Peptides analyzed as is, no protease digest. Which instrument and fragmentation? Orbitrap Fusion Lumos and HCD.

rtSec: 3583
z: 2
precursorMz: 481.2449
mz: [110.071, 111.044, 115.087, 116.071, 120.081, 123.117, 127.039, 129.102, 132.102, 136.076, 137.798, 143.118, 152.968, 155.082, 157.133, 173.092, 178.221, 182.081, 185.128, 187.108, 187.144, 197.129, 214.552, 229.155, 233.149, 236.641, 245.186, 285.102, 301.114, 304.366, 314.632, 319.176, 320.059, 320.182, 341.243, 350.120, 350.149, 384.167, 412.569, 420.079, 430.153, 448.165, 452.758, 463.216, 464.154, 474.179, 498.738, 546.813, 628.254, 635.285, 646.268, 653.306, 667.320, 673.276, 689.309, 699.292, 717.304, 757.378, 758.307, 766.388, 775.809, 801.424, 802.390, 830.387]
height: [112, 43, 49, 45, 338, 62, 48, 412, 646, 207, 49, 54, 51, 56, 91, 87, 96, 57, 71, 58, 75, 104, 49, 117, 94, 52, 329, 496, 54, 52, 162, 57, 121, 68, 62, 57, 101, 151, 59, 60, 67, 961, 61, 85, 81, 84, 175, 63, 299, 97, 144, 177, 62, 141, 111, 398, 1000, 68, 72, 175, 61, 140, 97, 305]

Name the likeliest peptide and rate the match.
* M[Oxidation]HYPTALL (very high)

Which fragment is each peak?
- imm H, 110.07
- y1+, 132.10
- imm Y, 136.08
- int TA-H2O, 155.08
- int AL-CO, 157.13
- int TA, 173.09
- int AL, 185.13
- y2+, 245.19
- b2+, 285.10
- b5-H2O++, 314.63
- b6-H2O++, 350.15
- b3-CH4SO+, 384.17
- b3-H2O+, 430.15
- b3+, 448.17
- b5-H2O+, 628.25
- b5+, 646.27
- b6-CH4SO+, 653.31
- a6+, 689.31
- b6-H2O+, 699.29
- b6+, 717.30
- b7-CH4SO+, 766.39
- a7+, 802.39
- b7+, 830.39

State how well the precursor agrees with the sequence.
Computed m/z 481.2442, giving +1.4 ppm error.